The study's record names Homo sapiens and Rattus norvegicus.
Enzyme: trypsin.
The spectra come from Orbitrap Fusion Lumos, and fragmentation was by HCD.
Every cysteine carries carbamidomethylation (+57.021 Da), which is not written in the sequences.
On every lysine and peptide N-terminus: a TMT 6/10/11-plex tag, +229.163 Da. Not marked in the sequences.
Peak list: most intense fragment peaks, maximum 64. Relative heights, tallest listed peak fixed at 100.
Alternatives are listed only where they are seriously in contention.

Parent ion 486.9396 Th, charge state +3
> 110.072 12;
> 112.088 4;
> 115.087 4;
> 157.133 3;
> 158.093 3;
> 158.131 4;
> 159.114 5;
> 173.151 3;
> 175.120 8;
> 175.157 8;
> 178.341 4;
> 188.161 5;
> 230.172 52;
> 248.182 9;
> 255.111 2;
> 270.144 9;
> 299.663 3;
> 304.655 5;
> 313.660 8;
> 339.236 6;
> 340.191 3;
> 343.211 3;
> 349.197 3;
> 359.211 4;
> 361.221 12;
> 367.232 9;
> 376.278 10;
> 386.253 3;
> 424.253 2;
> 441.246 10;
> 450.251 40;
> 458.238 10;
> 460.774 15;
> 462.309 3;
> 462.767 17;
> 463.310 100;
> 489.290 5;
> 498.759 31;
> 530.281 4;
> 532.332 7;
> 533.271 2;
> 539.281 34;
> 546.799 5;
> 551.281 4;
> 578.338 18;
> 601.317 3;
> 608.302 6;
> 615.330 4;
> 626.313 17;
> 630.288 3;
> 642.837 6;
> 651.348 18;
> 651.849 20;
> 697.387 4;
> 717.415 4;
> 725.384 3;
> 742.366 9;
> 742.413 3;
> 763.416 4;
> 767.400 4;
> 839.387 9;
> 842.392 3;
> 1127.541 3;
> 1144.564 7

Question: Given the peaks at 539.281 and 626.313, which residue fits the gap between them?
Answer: They sit 87.032 apart, and that matches serine (S) (residue mass 87.032).

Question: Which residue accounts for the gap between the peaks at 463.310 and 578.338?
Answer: The observed gap, 115.028, agrees with the residue mass of asparagine (N) with deamidation, 115.027.

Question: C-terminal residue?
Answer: Lysine (K)

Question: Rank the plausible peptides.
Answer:
1. HGDSVRN[+0.9840]SK, probability 99%

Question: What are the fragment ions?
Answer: y(2) 463.310, tag ion 230.172, b(3) 539.281, b(7)^2 498.759, y(3) 578.338, b(4) 626.313, y(6)^2 460.774, Imm-H 110.072, DSVR internal 458.238, y(1) 376.278, b(6)^2 441.246, b(3)^2 270.144, b(1) 367.232, b(4)^2 313.660, a(1) 339.236, b(4)-18 608.302, b(4)-18^2 304.655, y(8)^2 546.799, y(4)-17 717.415, Imm-R-17 112.088, y(4)-17^2 359.211, a(5) 697.387, SVR internal 343.211, b(5) 725.384, b(2) 424.253, b(8)-18^2 533.271

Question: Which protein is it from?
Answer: Keratin, type II cytoskeletal 1 (KRT1, P04264, Homo sapiens), residues 387 to 395.